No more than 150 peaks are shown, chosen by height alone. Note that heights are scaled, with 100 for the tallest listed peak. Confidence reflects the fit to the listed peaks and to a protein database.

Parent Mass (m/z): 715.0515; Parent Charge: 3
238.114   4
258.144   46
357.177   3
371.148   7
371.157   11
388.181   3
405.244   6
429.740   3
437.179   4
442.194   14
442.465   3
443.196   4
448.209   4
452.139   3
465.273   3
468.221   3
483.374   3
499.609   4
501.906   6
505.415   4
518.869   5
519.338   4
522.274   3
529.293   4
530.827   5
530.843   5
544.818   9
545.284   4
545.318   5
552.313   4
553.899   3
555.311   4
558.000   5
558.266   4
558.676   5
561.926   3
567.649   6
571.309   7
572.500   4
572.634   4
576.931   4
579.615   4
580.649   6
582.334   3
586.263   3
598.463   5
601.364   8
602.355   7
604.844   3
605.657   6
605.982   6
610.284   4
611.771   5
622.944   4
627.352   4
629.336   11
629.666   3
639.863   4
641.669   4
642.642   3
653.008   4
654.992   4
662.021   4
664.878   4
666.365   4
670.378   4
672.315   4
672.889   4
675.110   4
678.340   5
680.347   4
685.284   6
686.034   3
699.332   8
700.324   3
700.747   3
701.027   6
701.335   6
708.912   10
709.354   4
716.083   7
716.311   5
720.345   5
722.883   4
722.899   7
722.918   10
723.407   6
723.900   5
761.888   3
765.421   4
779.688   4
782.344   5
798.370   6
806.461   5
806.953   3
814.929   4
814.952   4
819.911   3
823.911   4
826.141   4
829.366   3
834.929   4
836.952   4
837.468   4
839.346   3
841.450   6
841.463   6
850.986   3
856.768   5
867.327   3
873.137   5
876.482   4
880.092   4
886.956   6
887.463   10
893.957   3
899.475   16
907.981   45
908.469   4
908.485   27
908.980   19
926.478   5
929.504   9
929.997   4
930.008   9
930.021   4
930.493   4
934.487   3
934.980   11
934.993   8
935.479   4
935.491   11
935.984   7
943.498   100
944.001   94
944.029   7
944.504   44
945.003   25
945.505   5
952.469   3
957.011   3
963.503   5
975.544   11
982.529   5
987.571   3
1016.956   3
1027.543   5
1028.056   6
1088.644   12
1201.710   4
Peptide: LKYIKDDVILNEPSADAPAA (prob. 99%)
Modifications: none
Calculated mass: 2142.1208 Da
Error: +5.5 ppm
Share of listed intensity explained: 51%
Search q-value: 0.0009
Taxon: Mus musculus
Neutral mass: 2142.133 Da
Order taken from the database: L1-Y3, I4-D7, N11-E12, P13-S14, A15-D16, P18-A19
Peak labels:
258.14 → y(3)
699.33 → y(8)
405.24 → b(3)
876.48 → b(7)
975.54 → b(8)
1088.64 → b(9)
544.82 → b(9)++
1201.71 → b(10)
601.36 → b(10)++
722.90 → b(12)++
814.95 → b(14)++
907.98 → b(16)++
943.50 → b(17)++
1027.54 → b(19)++
429.74 → b(7)-H2O++
841.46 → b(15)-H2O++
899.48 → b(16)-NH3++
934.49 → b(17)-H2O++
934.98 → b(17)-NH3++
357.18 → internal LNE
371.16 → internal PSAD
442.19 → internal PSADA
443.20 → internal PSADA 13C
545.32 → b(9)++ 13C
723.41 → b(12)++ 13C
908.49 → b(16)++ 13C
908.98 → b(16)++ 13C2
935.48 → b(17)-NH3++ 13C
935.98 → b(17)-NH3++ 13C2
944.00 → b(17)++ 13C
944.50 → b(17)++ 13C2
945.00 → b(17)++ 13C3

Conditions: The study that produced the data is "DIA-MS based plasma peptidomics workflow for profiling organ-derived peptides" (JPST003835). Origin (species): Mus musculus. Endogenous peptide extraction from mouse plasma (6 µL equivalent) and organs (400 µg equivalent); timsTOF HT LC-MS with DDA and DIA acquisition; some liver DDA runs compare precursor charge ranges 1-5 and 2-5. Recorded for this sample: material: cerebellum; extract: endogenous peptide extract. There was no protease digestion in this experiment. Mass spectrometer: timsTOF HT.